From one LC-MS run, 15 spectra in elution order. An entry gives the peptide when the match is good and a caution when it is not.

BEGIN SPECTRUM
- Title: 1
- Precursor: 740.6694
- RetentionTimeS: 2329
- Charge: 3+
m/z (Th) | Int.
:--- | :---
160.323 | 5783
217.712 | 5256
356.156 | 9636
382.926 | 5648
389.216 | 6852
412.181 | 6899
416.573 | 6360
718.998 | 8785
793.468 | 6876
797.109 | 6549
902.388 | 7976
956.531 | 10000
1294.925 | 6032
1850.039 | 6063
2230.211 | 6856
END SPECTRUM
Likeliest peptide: RLQPAGAVYHC(cam)M(ox)EDADVDR with an M+1 precursor, 60% / none of these, 40%
Peak annotations:
mz,ion
389.22,y3
793.47,b8
956.53,b9
902.39,y16-H2O(2+)

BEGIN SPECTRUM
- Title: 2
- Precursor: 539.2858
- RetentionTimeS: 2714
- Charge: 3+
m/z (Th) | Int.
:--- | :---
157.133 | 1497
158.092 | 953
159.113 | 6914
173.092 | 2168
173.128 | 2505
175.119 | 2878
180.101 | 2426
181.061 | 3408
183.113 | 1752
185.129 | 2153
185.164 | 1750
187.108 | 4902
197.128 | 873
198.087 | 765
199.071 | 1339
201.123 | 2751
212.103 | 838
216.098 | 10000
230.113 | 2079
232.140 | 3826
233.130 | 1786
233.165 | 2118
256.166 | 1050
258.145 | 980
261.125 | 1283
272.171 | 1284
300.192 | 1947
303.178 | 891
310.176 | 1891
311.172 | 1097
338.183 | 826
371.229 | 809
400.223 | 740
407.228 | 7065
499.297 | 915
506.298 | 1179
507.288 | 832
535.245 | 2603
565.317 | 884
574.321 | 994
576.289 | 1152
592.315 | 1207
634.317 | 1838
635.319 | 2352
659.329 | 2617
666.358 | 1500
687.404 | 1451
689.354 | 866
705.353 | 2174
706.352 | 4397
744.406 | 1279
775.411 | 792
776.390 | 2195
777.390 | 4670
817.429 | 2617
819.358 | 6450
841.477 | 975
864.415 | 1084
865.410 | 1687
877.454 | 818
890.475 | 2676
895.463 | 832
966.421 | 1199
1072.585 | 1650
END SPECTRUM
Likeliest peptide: SQVTQTNLTHVPYK, 90%
Peak annotations:
mz,ion
310.18,y2
407.23,y3
506.30,y4
744.41,y6
1072.59,y9
216.10,b2
592.32,y10-NH3(2+)
198.09,b2-H2O
199.07,b2-NH3

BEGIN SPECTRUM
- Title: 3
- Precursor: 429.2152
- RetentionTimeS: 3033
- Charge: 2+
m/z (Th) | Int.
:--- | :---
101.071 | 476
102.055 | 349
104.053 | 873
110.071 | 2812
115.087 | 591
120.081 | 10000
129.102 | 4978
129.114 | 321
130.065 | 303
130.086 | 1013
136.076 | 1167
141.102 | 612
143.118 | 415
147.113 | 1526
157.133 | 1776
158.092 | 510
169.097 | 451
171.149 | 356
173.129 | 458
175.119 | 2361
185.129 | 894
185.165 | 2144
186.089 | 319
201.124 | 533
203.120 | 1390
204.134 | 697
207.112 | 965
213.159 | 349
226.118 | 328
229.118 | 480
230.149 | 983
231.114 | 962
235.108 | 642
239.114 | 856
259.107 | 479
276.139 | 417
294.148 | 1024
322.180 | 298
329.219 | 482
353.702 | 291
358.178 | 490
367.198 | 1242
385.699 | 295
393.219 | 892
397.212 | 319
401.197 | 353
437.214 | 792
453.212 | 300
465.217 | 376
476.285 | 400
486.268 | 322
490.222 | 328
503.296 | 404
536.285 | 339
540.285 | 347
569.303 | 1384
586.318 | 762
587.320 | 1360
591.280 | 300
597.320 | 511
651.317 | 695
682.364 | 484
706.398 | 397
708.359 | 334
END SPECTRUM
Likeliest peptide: SFT(-h2o)FVM(ox)K, 75% / none of these, 25%
Peak annotations:
mz,ion
147.11,y1
294.15,y2
393.22,y3
540.29,y4
385.70,y6(2+)
235.11,b2
465.22,b4
129.10,y1-H2O
130.09,y1-NH3
230.15,y2-CH4SO
276.14,y2-H2O
329.22,y3-CH4SO
476.29,y4-CH4SO
353.70,y6-CH4SO(2+)
207.11,a2
104.05,Imm-M
120.08,Imm-F

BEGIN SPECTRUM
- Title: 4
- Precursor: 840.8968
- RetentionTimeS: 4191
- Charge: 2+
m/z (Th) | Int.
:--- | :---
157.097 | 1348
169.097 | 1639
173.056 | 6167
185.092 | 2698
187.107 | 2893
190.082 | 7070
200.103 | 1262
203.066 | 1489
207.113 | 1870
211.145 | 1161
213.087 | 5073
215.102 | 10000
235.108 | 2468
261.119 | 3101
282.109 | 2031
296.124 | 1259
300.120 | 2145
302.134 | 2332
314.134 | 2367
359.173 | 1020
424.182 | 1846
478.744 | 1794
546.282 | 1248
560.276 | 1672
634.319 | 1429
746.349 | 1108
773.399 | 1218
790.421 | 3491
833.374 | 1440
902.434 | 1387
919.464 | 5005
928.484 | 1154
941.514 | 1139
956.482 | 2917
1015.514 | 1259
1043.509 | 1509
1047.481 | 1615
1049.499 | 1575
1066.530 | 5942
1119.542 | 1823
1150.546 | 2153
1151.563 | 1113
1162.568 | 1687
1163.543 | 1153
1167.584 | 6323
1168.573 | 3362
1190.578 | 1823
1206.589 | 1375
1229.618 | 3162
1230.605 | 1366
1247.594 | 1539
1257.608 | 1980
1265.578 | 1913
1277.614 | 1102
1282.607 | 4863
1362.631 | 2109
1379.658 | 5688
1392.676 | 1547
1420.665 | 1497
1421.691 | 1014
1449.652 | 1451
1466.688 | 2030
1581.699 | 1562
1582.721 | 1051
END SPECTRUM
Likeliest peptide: VDSPDTFERPIYAGN, 99%
Peak annotations:
mz,ion
190.08,y2
261.12,y3
424.18,y4
634.32,y6
790.42,y7
919.46,y8
1066.53,y9
1167.58,y10
1282.61,y11
1379.66,y12
1466.69,y13
215.10,b2
302.13,b3
1047.48,b9
1257.61,b11
1420.67,b12
173.06,y2-NH3
773.40,y7-NH3
902.43,y8-NH3
1049.50,y9-NH3
1150.55,y10-NH3
1265.58,y11-NH3
1362.63,y12-NH3
1449.65,y13-NH3
187.11,a2
1229.62,a11
1392.68,a12
157.10,SP-CO internal
185.09,SP internal
203.07,DS internal
207.11,YA-CO internal
211.15,PI internal
213.09,PD internal
235.11,YA internal
282.11,DSP-H2O internal
296.12,PDT-H2O internal
300.12,DSP internal
314.13,PDT internal
746.35,PDTFER internal

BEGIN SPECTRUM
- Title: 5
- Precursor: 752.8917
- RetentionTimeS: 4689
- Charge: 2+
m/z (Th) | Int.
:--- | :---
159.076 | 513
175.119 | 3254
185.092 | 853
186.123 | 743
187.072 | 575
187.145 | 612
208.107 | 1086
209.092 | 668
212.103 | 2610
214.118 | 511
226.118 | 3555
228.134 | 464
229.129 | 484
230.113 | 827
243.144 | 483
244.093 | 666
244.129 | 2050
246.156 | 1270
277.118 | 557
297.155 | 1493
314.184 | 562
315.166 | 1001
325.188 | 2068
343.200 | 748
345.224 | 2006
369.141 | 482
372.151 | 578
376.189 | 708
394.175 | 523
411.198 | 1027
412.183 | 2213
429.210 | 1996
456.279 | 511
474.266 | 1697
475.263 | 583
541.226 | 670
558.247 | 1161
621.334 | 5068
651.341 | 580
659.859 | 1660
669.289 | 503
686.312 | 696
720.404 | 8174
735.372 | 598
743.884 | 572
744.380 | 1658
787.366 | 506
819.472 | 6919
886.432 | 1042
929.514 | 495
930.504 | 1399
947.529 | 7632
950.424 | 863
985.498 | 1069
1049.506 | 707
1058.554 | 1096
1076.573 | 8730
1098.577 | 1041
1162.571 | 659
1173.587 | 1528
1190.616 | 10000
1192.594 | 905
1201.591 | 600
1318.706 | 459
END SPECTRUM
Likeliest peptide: ADKNEQVVFEVAR, 99%
Peak annotations:
mz,ion
175.12,y1
246.16,y2
345.22,y3
474.27,y4
621.33,y5
720.40,y6
819.47,y7
947.53,y8
1076.57,y9
1190.62,y10
1318.71,y11
659.86,y11(2+)
187.07,b2
315.17,b3
429.21,b4
558.25,b5
686.31,b6
229.13,y2-NH3
929.51,y8-H2O
930.50,y8-NH3
1058.55,y9-H2O
1173.59,y10-NH3
651.34,y11-NH3(2+)
297.16,b3-H2O
411.20,b4-H2O
412.18,b4-NH3
541.23,b5-NH3
669.29,b6-NH3
159.08,a2
743.88,p-H2O(2+)
744.38,p-NH3(2+)
228.13,QV internal
243.14,KN internal
244.09,NE internal
244.13,DK internal
277.12,FE internal
372.15,NEQ internal
376.19,VFE internal

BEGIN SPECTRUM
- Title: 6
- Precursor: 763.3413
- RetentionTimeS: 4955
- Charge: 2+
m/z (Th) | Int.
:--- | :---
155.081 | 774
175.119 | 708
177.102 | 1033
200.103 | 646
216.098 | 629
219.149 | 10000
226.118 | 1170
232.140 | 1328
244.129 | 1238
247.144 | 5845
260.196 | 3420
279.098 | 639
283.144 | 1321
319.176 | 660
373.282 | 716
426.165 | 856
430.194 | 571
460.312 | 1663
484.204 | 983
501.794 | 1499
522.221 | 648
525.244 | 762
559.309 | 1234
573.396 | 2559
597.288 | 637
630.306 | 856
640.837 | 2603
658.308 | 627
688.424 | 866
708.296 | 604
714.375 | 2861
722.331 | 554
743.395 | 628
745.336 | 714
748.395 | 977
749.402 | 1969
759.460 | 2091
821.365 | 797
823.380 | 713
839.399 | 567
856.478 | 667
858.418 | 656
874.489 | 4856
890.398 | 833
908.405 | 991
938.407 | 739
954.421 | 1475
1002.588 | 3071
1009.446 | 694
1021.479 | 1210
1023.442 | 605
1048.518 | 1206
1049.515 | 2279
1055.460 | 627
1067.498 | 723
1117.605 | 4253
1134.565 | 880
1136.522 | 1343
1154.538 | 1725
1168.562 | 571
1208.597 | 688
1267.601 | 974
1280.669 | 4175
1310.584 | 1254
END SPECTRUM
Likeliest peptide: SQPGFADTFMPN(deam)GR, 80% / none of these, 20%
Peak annotations:
mz,ion
175.12,y1
232.14,y2
722.33,y6
823.38,y7
938.41,y8
1009.45,y9
1310.58,y12
216.10,b2

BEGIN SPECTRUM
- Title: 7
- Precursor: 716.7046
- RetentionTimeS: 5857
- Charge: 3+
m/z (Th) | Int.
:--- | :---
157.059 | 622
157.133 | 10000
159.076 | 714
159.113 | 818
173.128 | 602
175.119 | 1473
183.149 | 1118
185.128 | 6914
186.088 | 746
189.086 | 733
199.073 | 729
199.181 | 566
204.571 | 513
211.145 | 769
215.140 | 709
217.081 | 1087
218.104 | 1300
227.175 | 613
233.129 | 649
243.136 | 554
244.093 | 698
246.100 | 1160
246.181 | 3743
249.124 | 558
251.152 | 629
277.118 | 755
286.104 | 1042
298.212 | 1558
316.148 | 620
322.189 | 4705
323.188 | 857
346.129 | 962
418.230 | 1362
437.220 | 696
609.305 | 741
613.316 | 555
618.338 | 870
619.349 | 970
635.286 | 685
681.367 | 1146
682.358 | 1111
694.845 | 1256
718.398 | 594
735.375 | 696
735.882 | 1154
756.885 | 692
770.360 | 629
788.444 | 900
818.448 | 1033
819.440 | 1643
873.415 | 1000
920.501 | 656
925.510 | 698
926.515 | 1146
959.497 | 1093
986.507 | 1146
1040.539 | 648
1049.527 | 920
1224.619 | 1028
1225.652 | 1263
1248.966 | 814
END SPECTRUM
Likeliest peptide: GLM(ox)AKPDGSIIETPITAN(deam)FR, 90%
Peak annotations:
mz,ion
175.12,y1
322.19,y2
437.22,y3
609.31,y5
819.44,y7
920.50,y8
1049.53,y9
873.42,b9
986.51,b10

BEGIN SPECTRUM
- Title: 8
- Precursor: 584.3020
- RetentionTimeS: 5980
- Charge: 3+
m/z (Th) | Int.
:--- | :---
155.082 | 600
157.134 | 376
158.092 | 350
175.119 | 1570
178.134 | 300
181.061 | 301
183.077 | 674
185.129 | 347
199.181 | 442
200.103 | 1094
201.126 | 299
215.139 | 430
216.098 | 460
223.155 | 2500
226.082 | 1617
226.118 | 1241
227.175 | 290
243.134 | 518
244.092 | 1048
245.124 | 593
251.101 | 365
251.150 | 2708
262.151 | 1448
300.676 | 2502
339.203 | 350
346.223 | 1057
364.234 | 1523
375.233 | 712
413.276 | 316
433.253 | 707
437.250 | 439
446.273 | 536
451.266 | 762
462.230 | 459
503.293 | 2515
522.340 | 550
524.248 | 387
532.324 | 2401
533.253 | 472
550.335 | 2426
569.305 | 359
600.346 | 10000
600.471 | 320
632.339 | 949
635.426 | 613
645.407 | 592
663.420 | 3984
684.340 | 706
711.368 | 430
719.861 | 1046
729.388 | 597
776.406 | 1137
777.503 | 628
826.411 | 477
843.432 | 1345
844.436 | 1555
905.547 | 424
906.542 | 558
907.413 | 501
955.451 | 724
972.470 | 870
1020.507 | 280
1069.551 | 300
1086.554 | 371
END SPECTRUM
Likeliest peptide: AQIAASDLDLVVAGTER and a sodium ion in place of a proton (+21.982 Da), position not fixed by the fragments, 40% / none of these, 60%
Peak annotations:
mz,ion
175.12,y1
462.23,y4
632.34,y6
684.34,y13(2+)
719.86,y14(2+)
776.41,y15(2+)
200.10,b2
907.41,b9
1020.51,b10
158.09,y1-NH3
183.08,b2-NH3
437.25,b5-H2O

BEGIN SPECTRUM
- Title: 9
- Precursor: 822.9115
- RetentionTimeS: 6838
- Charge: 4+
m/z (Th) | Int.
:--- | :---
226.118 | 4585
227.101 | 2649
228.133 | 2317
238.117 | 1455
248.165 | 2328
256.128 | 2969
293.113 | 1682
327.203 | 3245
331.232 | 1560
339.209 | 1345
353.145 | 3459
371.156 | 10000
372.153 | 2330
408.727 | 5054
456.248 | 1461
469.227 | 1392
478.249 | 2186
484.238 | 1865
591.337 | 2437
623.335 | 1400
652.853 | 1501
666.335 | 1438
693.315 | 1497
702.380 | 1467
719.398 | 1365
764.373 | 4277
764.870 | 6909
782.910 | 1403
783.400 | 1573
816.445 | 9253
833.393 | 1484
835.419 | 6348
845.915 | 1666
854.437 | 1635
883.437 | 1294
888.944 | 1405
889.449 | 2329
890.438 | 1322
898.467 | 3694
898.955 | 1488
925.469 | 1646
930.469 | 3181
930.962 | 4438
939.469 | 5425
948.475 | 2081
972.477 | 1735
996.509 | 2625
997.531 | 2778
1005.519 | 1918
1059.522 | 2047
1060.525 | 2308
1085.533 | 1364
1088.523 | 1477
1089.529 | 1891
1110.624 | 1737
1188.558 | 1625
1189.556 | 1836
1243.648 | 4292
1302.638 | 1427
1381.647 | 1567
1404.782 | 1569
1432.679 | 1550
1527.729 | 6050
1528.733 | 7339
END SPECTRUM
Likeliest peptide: VVQFLASHPMVESVAYPELESHPDYELAK with an M+3 precursor, 90%
Peak annotations:
mz,ion
331.23,y3
623.34,y5
835.42,y7
972.48,y8
1059.52,y9
1188.56,y10
1527.73,y13
764.37,y13(2+)
845.92,y14(2+)
930.96,y16(2+)
1088.52,y19(2+)
327.20,b3
469.23,PELE internal
764.87,y13(2+) 13C
1060.53,y9 13C
1189.56,y10 13C
1528.73,y13 13C

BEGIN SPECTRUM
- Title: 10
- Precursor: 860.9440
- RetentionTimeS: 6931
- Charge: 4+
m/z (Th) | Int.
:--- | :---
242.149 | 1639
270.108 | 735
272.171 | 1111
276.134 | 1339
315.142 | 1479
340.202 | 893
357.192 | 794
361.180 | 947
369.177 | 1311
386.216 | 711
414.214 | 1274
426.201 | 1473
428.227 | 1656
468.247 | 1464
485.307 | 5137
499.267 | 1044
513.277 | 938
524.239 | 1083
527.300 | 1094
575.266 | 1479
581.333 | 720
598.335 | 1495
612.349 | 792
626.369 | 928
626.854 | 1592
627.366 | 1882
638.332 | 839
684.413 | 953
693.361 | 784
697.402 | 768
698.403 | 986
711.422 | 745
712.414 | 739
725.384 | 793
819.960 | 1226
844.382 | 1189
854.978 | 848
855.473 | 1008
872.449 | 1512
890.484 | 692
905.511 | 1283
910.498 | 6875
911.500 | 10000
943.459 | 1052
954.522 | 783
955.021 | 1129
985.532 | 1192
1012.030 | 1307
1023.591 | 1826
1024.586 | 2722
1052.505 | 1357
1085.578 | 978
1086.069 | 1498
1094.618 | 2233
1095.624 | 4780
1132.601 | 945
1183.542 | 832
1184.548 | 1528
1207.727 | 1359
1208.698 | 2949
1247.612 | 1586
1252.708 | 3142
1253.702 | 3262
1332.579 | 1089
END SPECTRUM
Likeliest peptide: EAFQPDGVVISQFN(deam)GAAAGQTVPHIHFHIVPR, 85% / none of these, 15%
Peak annotations:
mz,ion
272.17,y2
905.51,y7
340.20,y8(3+)
1252.71,y10
626.85,y10(2+)
854.98,y15(2+)
890.48,y16(2+)
954.52,y18(2+)
1012.03,y19(2+)
1085.58,y20(2+)
844.38,b8
943.46,b9
855.47,y15(2+) 13C
955.02,y18(2+) 13C
1253.70,y10 13C

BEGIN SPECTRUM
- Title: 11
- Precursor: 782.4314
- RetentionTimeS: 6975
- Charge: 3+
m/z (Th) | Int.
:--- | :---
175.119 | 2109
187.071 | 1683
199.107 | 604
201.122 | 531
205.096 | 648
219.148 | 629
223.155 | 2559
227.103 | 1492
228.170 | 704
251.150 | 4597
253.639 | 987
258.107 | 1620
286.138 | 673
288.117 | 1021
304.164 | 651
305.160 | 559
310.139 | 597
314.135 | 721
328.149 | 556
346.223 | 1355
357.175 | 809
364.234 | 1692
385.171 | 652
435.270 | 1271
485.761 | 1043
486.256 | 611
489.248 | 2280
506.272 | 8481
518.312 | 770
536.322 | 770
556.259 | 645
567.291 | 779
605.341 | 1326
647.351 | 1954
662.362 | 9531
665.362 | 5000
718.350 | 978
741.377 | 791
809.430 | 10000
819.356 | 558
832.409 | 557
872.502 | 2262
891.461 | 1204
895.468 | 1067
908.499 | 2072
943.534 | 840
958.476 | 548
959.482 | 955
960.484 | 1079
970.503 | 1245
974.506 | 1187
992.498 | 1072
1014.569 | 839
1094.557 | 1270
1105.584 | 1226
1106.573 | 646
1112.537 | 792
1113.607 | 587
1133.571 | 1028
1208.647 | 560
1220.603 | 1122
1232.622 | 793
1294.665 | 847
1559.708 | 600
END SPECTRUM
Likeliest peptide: unassigned

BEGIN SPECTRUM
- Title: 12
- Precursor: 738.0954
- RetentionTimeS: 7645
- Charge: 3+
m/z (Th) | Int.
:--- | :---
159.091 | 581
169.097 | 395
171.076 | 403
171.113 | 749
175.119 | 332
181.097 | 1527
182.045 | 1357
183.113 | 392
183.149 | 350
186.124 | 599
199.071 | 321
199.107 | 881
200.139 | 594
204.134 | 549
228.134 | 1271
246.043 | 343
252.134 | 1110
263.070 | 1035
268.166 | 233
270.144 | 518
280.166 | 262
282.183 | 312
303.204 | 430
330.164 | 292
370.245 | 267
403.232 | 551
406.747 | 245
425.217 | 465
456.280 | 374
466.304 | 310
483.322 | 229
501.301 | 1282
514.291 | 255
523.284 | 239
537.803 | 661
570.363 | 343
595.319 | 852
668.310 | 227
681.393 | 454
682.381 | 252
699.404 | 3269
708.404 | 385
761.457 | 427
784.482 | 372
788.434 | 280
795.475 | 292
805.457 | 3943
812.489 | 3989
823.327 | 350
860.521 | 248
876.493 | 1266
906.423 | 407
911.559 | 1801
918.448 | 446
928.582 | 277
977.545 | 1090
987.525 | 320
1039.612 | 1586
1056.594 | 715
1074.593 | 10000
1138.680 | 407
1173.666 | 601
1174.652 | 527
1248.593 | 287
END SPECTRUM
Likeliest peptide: K(cam)LALSEIVQVPTAPIGIYSR, 55% / (cam)-KLALSEIVQVPTAPIGIYSR, 35%
Peak annotations, assuming the first:
mz,ion
175.12,y1
425.22,y3
595.32,y5
708.40,y6
805.46,y7
403.23,y7(2+)
876.49,y8
977.55,y9
1074.59,y10
537.80,y10(2+)
1173.67,y11
370.25,b3
570.36,b5
699.40,b6
812.49,b7
406.75,b7(2+)
911.56,b8
456.28,b8(2+)
1039.61,b9
1138.68,b10
788.43,y7-NH3
1056.59,y10-H2O
282.18,b2-NH3
466.30,b4-NH3
681.39,b6-H2O
682.38,b6-NH3
169.10,AP internal
171.11,IG internal
181.10,PT-H2O internal
199.11,PT internal
200.14,VQ-CO internal
228.13,VQ internal
252.13,PTA-H2O internal
268.17,PIG internal
270.14,PTA internal
330.16,LSE internal

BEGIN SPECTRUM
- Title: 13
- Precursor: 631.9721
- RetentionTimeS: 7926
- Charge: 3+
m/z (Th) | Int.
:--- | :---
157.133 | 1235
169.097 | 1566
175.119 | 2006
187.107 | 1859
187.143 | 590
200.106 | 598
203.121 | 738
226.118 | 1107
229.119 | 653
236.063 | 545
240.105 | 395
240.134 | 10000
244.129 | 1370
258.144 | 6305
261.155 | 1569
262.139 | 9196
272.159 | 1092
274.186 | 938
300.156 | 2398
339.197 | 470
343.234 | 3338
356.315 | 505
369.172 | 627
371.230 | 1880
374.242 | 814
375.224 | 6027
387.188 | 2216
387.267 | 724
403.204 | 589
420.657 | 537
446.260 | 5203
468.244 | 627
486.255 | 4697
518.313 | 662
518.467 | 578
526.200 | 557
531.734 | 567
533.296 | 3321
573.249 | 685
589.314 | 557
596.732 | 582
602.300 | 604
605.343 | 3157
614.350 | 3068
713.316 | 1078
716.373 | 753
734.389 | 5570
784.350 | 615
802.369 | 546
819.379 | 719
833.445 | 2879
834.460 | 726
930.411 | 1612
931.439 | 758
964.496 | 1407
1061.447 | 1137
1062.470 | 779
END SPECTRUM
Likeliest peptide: C(pyrocam)GKPFGTAQMVESMLVR, 70% / none of these, 30%
Peak annotations:
mz,ion
175.12,y1
274.19,y2
387.27,y3
518.31,y4
605.34,y5
734.39,y6
833.45,y7
964.50,y8
573.25,b5
802.37,b8
930.41,b9
1061.45,b10
716.37,y6-H2O
713.32,b7-H2O
784.35,b8-H2O

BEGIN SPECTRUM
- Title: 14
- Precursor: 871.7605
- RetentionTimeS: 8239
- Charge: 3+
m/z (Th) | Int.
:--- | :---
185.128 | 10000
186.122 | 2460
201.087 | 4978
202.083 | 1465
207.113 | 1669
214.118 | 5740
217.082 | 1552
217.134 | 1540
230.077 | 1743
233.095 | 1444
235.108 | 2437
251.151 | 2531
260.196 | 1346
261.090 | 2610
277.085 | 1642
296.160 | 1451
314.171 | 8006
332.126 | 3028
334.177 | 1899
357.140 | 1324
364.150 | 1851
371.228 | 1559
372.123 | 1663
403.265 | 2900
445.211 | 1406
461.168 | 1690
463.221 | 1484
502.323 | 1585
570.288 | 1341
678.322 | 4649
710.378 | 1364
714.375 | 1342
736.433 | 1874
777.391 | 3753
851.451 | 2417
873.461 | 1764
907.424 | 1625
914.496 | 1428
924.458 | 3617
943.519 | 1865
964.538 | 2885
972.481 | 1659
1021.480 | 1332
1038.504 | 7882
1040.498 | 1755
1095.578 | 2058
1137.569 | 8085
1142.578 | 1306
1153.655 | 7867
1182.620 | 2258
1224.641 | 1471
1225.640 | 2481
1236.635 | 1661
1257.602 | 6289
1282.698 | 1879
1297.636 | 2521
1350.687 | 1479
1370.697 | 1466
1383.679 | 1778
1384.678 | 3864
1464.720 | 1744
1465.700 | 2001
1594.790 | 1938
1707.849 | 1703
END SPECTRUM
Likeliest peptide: LAEMEAYVLENNVVNFVC(cam)DK(cam)AK, 55% / LAEMEAYVLENNVVNFVC(cam)DKAK(cam), 15% / none of these, 30%
Peak annotations, assuming the first:
mz,ion
403.27,y3
678.32,y5
777.39,y6
924.46,y7
1038.50,y8
1137.57,y9
1236.64,y10
1350.69,y11
1464.72,y12
185.13,b2
314.17,b3
445.21,b4
907.42,b8
1021.48,y8-NH3
296.16,b3-H2O
332.13,AEM internal
334.18,AYV internal
364.15,EAY internal
461.17,AEME internal
463.22,EAYV internal

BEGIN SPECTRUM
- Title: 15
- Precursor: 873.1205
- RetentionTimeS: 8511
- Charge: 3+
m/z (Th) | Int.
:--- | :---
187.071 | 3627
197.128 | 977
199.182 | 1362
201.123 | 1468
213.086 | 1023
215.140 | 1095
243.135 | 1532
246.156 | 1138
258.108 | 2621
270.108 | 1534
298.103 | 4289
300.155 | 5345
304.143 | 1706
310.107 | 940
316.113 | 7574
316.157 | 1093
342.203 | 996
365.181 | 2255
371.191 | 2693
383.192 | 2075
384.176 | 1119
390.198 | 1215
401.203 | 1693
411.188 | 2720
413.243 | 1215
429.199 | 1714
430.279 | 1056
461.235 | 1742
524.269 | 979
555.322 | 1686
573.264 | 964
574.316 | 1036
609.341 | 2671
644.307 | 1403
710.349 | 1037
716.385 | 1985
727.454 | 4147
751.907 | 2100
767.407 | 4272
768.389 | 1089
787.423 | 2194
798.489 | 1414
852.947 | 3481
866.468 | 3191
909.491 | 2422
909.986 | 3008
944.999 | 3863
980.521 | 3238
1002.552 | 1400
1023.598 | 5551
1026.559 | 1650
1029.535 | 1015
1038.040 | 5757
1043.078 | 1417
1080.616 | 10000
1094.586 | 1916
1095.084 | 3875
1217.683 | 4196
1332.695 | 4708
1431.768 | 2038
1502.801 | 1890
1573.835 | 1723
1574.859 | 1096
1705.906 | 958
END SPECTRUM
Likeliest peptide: EGELLDAALMAAVDHGPQAPSIAIAR with an M+1 precursor, 99%
Peak annotations:
mz,ion
246.16,y2
430.28,y4
727.45,y7
798.49,y8
1023.60,y10
1080.62,y11
1217.68,y12
609.34,y12(2+)
1332.70,y13
1431.77,y14
716.39,y14(2+)
1502.80,y15
751.91,y15(2+)
1573.84,y16
787.42,y16(2+)
852.95,y17(2+)
909.49,y18(2+)
945.00,y19(2+)
980.52,y20(2+)
1038.04,y21(2+)
1094.59,y22(2+)
187.07,b2
316.11,b3
429.20,b4
413.24,y4-NH3
1029.54,y21-NH3(2+)
298.10,b3-H2O
411.19,b4-H2O
524.27,b5-H2O
710.35,b7-H2O
401.20,a4
201.12,SI internal
215.14,EL-CO internal
243.14,EL internal
258.11,DAA internal
300.16,GEL internal
342.20,LLD internal
371.19,LDAA internal
909.99,y18(2+) 13C
1095.08,y22(2+) 13C

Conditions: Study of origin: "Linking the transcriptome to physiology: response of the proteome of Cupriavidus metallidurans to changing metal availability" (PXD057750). Organism(s): Cupriavidus metallidurans CH34. Sample details: medium: Tris-buffered mineral salt medium with sodium gluconate. Proteins were digested with trypsin. Mass spectrometer: Orbitrap Exploris 480. Fragmentation method: HCD.